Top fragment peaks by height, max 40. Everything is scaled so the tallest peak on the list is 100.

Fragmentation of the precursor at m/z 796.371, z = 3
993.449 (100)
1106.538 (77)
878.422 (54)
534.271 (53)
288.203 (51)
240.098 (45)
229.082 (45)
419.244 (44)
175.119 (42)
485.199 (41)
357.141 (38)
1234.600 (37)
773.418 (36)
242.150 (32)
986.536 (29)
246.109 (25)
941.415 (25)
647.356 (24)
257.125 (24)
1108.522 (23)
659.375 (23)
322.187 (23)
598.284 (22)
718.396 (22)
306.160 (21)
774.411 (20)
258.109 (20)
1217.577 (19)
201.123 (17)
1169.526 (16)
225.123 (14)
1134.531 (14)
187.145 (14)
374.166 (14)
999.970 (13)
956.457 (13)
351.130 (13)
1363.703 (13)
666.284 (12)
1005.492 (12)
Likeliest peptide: NTEGETISTATLDIFQNDDFR
Confidence in the match: good
Also possible: nothing close
PTMs: none; Molecular formula: C101H155N27O40; Monoisotopic mass: 2386.0925 Da; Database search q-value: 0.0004; Precursor neutral mass: 2386.091 Da
Peak labels:
mz,ion
175.12,y1
322.19,y2
666.28,y5
878.42,y15 2+
941.42,y7
1169.53,y9

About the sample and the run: Digestion protease: trypsin. Which fragmentation method? HCD.